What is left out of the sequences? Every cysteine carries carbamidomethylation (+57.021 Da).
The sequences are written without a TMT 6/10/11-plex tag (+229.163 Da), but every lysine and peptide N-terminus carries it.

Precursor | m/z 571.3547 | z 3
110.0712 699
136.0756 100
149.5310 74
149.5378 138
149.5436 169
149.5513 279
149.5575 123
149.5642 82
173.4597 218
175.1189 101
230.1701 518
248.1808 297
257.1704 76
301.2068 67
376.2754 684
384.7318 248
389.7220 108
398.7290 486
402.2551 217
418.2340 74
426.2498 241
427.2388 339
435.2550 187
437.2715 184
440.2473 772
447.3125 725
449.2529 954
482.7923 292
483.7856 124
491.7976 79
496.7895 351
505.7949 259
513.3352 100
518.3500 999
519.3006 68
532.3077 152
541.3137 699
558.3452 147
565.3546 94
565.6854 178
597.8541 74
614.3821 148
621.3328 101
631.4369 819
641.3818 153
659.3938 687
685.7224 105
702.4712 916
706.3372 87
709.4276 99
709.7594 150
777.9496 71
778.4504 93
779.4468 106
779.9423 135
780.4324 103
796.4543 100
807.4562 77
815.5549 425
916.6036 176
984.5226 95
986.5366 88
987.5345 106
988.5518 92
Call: AVTGTHTLALAAK
How sure: very high
PTMs: only the fixed ones | Elemental formula: C71[13C]8H136N18[15N]2O21 | Error: +1.4 ppm | Matched intensity: 67% | Bond coverage: 10 of 12 | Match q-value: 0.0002 | Organism: Homo sapiens | Precursor neutral mass: 1711.042 Da | Residues the ladder does not order: V2-G4
Fragment assignments: 110.0712 = imm(H); 230.1701 = intact tag; 301.2068 = b1; 376.2754 = y1; 389.7220 = b6-H2O^2+; 398.7290 = b6^2+; 440.2473 = b7-H2O^2+; 447.3125 = y2; 449.2529 = b7^2+; 496.7895 = b8-H2O^2+; 505.7949 = b8^2+; 518.3500 = y3; 532.3077 = b9-H2O^2+; 541.3137 = b9^2+; 558.3452 = b4; 565.3546 = p-H2O^3+; 565.6854 = p-H2O^3+ iso1; 597.8541 = b10^2+; 631.4369 = y4; 641.3818 = b5-H2O; 659.3938 = b5; 702.4712 = y5; 796.4543 = b6; 815.5549 = y6; 916.6036 = y7

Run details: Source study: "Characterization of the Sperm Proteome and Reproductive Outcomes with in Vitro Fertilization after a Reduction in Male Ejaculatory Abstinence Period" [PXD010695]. Organism(s): Homo sapiens. Sample details: material: sperm from semen; clinical group: normal. The proteins underwent trypsin digestion. Data were collected with HCD fragmentation on Orbitrap Fusion.